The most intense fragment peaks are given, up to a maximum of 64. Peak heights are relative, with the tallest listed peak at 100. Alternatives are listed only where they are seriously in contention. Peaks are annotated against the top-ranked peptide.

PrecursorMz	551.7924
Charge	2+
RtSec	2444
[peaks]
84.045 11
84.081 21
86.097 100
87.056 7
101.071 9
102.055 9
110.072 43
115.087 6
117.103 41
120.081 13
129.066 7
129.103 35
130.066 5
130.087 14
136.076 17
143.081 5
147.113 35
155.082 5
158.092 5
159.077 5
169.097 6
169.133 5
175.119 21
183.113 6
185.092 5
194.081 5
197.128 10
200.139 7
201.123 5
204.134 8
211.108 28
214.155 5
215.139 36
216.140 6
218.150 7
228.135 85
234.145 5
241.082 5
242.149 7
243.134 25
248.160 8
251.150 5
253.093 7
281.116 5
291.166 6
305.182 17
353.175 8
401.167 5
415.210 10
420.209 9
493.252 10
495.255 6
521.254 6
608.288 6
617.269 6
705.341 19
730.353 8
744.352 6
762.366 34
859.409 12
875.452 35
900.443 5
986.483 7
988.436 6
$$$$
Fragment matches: 84.045 = imm. Q-17 | 84.081 = imm. K-17 | 86.097 = imm. L/I | 101.071 = imm. Q | 129.103 = y1-18 | 130.087 = y1-17 | 147.113 = y1 | 155.082 = internal GP | 159.077 = internal GT | 185.092 = internal PS | 200.139 = a2 | 211.108 = b2-17 | 214.155 = internal QL-28 | 228.135 = b2 | 242.149 = internal QL | 248.160 = y2 | 305.182 = y3 | 353.175 = y7^2 | 401.167 = internal PSTD | 420.209 = y4 | 493.252 = y10-18^2 | 521.254 = y5 | 608.288 = y6 | 705.341 = y7 | 744.352 = y8-18 | 762.366 = y8 | 875.452 = y9 | 986.483 = y10-17
Proposed peptides:
1) VQLGPSTDGTK (99%)
Elemental formula: C46H79N13O18 | Explained intensity: 59% | Bonds covered: 9 of 10 | Taxon: Caenorhabditis elegans | Neutral mass: 1101.570 Da | Stretches of unproven order: V1-Q2

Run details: Species listed for the study: Caenorhabditis elegans and Homo sapiens. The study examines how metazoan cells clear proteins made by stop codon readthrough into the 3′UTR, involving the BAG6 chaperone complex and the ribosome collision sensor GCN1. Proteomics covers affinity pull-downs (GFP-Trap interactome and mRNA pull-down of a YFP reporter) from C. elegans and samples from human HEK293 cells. Proteins were subjected to digestion with trypsin. The fragmentation method was HCD, and the measurements were made on Q Exactive HF.